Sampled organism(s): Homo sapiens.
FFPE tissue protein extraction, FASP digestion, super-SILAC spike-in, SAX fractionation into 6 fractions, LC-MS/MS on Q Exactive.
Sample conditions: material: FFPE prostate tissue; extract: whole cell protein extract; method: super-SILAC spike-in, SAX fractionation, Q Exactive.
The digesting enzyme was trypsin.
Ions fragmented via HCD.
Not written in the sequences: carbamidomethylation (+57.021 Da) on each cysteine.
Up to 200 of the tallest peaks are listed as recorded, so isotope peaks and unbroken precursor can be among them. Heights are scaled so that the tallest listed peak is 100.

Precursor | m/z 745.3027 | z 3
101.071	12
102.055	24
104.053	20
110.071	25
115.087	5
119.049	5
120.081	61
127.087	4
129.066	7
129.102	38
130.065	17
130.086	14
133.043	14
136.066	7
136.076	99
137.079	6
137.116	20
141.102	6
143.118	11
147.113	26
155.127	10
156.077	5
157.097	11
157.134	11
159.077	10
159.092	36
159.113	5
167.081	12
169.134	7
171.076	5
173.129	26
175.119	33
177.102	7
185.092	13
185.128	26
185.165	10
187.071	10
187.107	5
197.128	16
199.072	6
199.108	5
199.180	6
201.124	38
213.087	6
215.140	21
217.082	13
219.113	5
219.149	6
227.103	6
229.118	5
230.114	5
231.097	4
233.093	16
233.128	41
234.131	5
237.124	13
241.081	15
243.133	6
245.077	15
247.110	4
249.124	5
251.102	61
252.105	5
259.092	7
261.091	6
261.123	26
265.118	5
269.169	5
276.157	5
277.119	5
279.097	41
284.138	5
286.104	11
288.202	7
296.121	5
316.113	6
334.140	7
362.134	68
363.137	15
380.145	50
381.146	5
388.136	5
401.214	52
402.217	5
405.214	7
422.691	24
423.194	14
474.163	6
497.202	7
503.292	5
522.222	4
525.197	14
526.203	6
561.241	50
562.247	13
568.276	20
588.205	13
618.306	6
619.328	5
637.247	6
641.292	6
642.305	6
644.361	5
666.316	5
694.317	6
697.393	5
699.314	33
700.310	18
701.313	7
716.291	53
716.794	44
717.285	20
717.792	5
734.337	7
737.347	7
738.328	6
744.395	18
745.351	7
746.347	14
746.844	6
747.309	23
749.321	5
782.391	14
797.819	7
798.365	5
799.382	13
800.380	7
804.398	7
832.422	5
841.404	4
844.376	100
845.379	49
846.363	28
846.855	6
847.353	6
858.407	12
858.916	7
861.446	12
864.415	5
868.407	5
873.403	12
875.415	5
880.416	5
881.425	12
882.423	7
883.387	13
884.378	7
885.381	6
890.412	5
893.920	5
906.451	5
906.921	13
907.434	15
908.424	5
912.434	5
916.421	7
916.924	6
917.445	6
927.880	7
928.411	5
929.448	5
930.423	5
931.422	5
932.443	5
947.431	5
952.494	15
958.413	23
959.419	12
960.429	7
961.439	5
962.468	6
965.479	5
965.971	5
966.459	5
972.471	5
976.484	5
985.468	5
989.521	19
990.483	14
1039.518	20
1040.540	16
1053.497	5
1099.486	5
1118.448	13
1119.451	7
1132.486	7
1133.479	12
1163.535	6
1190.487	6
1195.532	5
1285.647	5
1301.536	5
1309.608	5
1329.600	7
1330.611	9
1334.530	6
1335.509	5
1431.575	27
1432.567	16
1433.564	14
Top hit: DYTYPYPSECNPWCPER [99%]
Modifications: only the fixed ones
Elemental formula: C99H132N24O32S2
Backbone bonds with an ion: 11 of 16
Species: Homo sapiens
Peak annotations: y(1) +R = 175.119 | y(3) +PE = 401.214 | y(4) +C = 561.241 | y(6) +PW = 844.376 | y(6) 2+ = 422.691 | y(7) +N = 958.413 | y(8) +C = 1118.448 | y(10) +SE = 1334.530 | y(11) +P = 1431.575 | y(11) 2+ = 716.291 | y(12) 2+ +Y = 797.819 | y(14) 2+ +YP = 927.880 | b(2) +DY = 279.097 | b(3) +T = 380.145 | b(3)-H2O = 362.134 | b(4)-H2O = 525.197 | a(2) = 251.102 | PS-CO internal = 157.097 | PS-H2O internal = 167.081 | PS internal = 185.092 | SE-H2O internal = 199.072 | PE-CO internal = 199.108 | SE internal = 217.082 | PE internal = 227.103 | YP-CO internal = 233.128 | YT-CO internal = 237.124 | YT-H2O internal = 247.110 | YP internal = 261.123 | YT internal = 265.118 | PW internal = 284.138 | PSEC internal = 474.163 | PSECN internal = 588.205 | immonium E = 102.055 | immonium C(cam) = 133.043 | immonium Y = 136.076 | immonium W = 159.092 | immonium Y M+1 = 137.079 | YP-CO internal M+1 = 234.131 | a(2) M+1 = 252.105 | b(3)-H2O M+1 = 363.137 | b(3) M+1 = 381.146 | y(3) M+1 = 402.217 | y(6) 2+ M+1 = 423.194 | b(4)-H2O M+1 = 526.203 | y(4) M+1 = 562.247 | y(11) 2+ M+1 = 716.794 | y(6) M+1 = 845.379 | y(7) M+1 = 959.419 | y(7) M+2 = 960.429 | y(7) M+3 = 961.439 | y(8) M+1 = 1119.451 | y(11) M+1 = 1432.567 | y(11) M+2 = 1433.564